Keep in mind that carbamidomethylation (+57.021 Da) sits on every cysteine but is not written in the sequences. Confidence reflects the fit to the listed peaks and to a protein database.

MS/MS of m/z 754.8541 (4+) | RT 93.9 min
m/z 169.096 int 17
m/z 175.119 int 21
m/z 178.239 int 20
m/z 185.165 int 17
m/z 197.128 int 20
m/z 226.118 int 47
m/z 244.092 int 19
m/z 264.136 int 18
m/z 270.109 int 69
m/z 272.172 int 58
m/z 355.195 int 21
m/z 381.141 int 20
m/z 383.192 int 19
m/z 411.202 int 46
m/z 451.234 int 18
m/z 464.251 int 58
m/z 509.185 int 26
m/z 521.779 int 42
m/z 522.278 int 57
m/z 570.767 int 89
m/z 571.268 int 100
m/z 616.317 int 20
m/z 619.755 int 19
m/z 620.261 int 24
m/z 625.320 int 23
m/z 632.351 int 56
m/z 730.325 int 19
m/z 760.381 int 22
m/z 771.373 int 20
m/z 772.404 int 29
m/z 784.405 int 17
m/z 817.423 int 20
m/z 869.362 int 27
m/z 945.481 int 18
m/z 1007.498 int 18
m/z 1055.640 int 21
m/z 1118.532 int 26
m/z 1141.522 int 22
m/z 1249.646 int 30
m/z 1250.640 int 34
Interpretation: GIKDDEHIVLEPGDLFPPFS[Phospho]PPPS[Phospho]PR, probability 0.60
Observed mass: 3015.387 Da
Peak labels:
571.268: y10-H3PO4++ isotope
570.767: y10-H3PO4++
270.109: int. PGD
272.172: y2
632.351: y6-H3PO4
1250.640: b11 isotope
1249.646: b11
620.261: y10++ isotope
625.320: b11++
175.119: y1
616.317: b11-H2O++
383.192: int. PGDL
619.755: y10++
730.325: y6
1007.498: b9

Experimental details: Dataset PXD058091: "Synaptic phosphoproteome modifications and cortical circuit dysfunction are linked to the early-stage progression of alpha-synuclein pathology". The sample analysed here came from Mus musculus. Sample details: strain: C57; material: sensorimotor cortex homogenate; treatment: alpha-synuclein preformed fibrils; time: 3 months post-injection; extract: phosphopeptide enrichment (PolyMAC). Digestion was done with trypsin. Fragment spectra were generated by HCD and measured on Orbitrap Fusion Lumos.